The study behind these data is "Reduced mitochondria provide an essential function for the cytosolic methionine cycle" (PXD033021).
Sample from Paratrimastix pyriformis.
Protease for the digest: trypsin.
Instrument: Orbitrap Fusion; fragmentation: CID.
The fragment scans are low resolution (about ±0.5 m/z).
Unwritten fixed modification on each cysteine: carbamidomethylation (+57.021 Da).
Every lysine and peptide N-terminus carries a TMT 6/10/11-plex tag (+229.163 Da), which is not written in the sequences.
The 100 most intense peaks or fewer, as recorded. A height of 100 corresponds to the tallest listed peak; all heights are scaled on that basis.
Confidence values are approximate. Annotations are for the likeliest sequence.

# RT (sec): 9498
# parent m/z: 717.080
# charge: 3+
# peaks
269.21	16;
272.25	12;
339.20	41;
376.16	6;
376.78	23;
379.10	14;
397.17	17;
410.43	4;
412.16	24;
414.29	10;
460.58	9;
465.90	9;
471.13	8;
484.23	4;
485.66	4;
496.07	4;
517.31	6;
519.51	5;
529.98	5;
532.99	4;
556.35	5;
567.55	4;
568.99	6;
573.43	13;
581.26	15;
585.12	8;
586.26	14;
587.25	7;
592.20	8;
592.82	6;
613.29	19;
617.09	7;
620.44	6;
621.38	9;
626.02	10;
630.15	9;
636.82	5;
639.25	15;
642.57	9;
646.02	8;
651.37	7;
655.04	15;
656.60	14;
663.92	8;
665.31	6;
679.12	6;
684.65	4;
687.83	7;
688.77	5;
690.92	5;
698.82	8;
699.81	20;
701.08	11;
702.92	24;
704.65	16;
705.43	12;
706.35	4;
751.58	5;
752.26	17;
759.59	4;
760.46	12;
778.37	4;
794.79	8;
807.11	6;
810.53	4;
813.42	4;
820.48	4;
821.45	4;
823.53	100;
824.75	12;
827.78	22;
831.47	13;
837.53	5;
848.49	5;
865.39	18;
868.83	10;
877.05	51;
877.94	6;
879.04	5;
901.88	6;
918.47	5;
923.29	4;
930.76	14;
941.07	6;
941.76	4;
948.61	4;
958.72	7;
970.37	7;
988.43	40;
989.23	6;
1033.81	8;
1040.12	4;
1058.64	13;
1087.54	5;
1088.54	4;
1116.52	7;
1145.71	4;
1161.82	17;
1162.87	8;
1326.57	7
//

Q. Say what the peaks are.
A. b6 = 823.53 | b16^2+ = 877.05 | y10 = 988.43 | b15^2+ = 827.78 | b9 = 1161.82 | y3 = 397.17 | y2 = 269.21 | b4 = 639.25 | b9^2+ = 581.26 | b11-18^2+ = 656.60 | y3-18 = 379.10 | b2 = 414.29 | b10^2+ = 630.15 | b8 = 1033.81 | b9 isotope = 1162.87 | y5-17 = 592.20 | y11 = 1116.52 | y13 = 1326.57 | b17^2+ = 941.07 | y8 = 820.48

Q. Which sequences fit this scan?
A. ALPQLAPLQPAGGPLVQSY (confidence 99%)

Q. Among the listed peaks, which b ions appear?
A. b2, b4, b6, b8, b9, b10, b15, b16 and b17.